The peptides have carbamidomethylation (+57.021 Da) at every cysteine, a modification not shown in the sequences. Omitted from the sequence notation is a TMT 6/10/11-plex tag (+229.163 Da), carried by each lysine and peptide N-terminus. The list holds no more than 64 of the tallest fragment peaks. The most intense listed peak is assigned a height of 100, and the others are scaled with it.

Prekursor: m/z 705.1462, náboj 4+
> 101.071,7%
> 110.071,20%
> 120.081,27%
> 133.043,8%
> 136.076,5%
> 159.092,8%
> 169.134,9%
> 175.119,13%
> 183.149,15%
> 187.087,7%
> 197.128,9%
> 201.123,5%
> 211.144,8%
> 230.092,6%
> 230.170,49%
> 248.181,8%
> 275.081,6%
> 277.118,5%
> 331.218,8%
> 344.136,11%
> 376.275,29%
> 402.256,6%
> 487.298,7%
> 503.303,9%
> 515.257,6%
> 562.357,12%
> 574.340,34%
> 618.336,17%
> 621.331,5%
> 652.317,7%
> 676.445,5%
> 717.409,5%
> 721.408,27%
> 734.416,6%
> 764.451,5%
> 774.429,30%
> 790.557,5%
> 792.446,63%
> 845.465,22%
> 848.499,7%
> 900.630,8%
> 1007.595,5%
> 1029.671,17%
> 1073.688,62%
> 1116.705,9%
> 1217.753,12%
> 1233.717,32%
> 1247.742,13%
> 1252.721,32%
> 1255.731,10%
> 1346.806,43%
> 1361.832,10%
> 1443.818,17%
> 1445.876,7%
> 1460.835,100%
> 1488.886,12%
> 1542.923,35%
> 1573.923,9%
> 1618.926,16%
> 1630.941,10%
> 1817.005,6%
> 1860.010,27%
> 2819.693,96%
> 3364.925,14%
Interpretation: TKVIESTQDLGNDLAGVMALQR (very high, 99%)
Chemical formula: C115[13C]8H211N31[15N]2O39S
Calculated mass: 2816.5472 Da
Mass error: +3.0 ppm
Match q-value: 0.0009
From protein: Spectrin beta chain, non-erythrocytic 1 (SPTBN1, Q01082)
Residues: 975-996
Taxon: Homo sapiens
Neutral mass: 2816.556 Da
Order not shown by the fragments: K2-I4, Q8-D9, N12-D13, A19-Q21
Interpreted peaks: [(1460.835, "b9"), (230.170, "tag ion"), (774.429, "y7"), (1860.010, "b13"), (845.465, "y8"), (1443.818, "b9-NH3"), (618.336, "y5"), (1029.671, "b5"), (175.119, "y1"), (1217.753, "b7"), (1630.941, "b11"), (1116.705, "b6"), (1573.923, "b10"), (331.218, "b1"), (900.630, "b4"), (487.298, "y4"), (101.071, "imm. Q"), (717.409, "y6")]

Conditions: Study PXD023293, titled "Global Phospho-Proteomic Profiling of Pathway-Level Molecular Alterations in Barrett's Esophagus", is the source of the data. Derived from Homo sapiens. Sample details: material: esophageal biopsy; multiplexed: Barrett's esophagus, paired adjacent normal and non-Barrett's control biopsies. The protease used was trypsin. Measured on Q Exactive HF-X. Multiply charged fragments may be listed at their singly charged m/z, since the data were charge-deconvoluted.